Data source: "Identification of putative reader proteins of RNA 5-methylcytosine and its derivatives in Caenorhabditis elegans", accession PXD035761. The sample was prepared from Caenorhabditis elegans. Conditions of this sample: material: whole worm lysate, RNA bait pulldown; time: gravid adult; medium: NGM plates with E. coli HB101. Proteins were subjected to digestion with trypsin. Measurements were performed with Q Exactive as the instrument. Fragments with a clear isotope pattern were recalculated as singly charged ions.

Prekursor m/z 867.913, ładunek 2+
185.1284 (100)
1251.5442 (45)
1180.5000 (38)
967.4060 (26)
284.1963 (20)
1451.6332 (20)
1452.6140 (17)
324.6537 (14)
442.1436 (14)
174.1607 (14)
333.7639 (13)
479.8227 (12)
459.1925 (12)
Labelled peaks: {"967.4060": "y_8", "1180.5000": "y_10 +NV", "1251.5442": "y_11 +A", "1451.6332": "y_13 +AE", "185.1284": "b_2 +IA", "284.1963": "b_3 +V"}
Candidate: IAVAEANVDNAEFDEK
Reliability: probable, 90%
Elemental formula: C74H115N19O29
Monoisotopic mass: 1733.8108 Da
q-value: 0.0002
Source protein: Helicase ssl-1 (ssl-1, Q9NEL2)
Position in protein: 1396-1411
Organism: Caenorhabditis elegans
Precursor neutral mass: 1733.811 Da